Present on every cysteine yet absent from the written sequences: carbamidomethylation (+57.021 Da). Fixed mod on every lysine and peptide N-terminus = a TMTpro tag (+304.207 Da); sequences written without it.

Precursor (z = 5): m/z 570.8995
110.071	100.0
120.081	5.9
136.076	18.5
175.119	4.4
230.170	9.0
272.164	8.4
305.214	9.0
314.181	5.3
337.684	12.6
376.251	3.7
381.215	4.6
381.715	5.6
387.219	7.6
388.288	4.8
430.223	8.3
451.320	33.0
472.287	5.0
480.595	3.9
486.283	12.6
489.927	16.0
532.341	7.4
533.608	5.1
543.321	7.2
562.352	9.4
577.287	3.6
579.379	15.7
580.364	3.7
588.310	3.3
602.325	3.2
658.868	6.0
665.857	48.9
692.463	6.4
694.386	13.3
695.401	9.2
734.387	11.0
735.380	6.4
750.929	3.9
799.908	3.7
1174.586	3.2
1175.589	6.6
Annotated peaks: [(110.071, "imm H"), (120.081, "imm F"), (136.076, "imm Y"), (305.214, "tag ion"), (381.215, "b4^2+"), (451.320, "y1"), (486.283, "b6^2+"), (489.927, "b10^3+"), (533.608, "b11^3+"), (562.352, "y2-NH3"), (577.287, "b12^3+"), (579.379, "y2"), (665.857, "b9^2+"), (692.463, "y3"), (734.387, "b10^2+"), (799.908, "b11^2+")]
Plausible peptides:
#1 GNERPIPFDHMMYEHLQK	firm, 99%
Mods: only the fixed ones | Precursor mass error: +0.3 ppm | Share of listed intensity explained: 67% | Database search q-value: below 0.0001 | From protein: Apoptosis-stimulating of p53 protein 1 (PPP1R13B, Q96KQ4) | Residues: 51-68 | Precursor neutral mass: 2849.461 Da

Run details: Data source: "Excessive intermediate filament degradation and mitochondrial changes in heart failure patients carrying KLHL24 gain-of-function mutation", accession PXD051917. The sample under study is from Homo sapiens. The digest was prepared with trypsin. The instrument was Orbitrap Exploris 480, and the fragmentation method was HCD.